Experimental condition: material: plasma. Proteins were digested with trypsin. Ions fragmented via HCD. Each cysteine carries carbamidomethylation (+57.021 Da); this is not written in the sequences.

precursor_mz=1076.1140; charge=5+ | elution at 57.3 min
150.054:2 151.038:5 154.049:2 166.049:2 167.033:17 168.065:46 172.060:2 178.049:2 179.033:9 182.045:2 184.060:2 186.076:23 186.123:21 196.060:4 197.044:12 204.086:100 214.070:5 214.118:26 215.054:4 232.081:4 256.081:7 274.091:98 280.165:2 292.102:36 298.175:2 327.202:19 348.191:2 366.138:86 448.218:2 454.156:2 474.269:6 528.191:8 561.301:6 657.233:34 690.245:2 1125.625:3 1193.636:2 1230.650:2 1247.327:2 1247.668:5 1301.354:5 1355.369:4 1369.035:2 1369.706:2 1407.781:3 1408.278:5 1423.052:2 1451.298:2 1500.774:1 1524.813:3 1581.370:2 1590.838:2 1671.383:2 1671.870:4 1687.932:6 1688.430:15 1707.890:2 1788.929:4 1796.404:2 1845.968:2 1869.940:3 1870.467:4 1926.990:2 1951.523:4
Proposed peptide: unidentified
Precursor neutral mass: 5375.534 Da